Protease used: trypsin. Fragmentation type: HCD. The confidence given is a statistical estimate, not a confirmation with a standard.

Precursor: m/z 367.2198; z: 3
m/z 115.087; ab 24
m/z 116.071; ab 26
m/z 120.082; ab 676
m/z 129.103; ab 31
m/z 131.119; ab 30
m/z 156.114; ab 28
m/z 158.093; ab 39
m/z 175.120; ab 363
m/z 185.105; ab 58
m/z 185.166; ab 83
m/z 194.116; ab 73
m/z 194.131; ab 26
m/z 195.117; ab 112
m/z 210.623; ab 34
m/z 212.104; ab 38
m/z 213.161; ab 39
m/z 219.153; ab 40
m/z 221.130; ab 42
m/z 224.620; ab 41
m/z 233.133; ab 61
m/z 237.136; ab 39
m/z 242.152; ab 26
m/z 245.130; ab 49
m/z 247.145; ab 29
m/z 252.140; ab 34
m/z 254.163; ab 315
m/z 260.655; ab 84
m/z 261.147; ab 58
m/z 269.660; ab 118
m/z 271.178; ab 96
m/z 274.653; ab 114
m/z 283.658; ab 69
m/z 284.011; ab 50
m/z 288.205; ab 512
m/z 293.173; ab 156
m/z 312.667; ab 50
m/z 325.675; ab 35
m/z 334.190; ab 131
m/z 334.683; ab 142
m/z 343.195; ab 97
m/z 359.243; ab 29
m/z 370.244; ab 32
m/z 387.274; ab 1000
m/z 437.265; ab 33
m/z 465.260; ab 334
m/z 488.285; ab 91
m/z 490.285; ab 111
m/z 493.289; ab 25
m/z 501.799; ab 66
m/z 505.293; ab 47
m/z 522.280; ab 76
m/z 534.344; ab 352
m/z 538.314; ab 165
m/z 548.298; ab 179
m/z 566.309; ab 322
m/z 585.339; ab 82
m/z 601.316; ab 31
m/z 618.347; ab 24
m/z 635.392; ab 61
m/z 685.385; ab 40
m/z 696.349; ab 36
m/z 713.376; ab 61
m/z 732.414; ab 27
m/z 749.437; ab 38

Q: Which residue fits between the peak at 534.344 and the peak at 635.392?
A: The peaks are 101.048 apart, matching threonine (T) with residue mass 101.048.

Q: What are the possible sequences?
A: PRPNTFVIR, 0.99

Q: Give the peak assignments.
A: 120.082 immonium F, 158.093 y1-17, 175.120 y1, 185.166 internal VI-28, 212.104 internal PN, 213.161 internal VI, 224.620 b4-17^2+, 233.133 b4^2+, 237.136 b2-17, 247.145 internal FV, 254.163 b2, 271.178 y2-17, 274.653 b5-18^2+, 283.658 b5^2+, 288.205 y2, 334.190 b3-17, 370.244 y3-17, 387.274 y3, 437.265 a4, 465.260 b4, 493.289 y8-17^2+, 501.799 y8^2+, 534.344 y4, 538.314 a5, 548.298 b5-18, 566.309 b5, 635.392 y5, 685.385 a6, 696.349 b6-17, 713.376 b6, 732.414 y6-17, 749.437 y6

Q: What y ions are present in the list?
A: y1, y2, y3, y4, y5, y6 and y8.

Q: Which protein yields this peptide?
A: RAC-beta serine/threonine-protein kinase (AKT2, P31751), residues 68 to 76.

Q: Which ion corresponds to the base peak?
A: The identity of the m/z 387.274 peak is y3: the last 3 residues (VIR), charge 1+.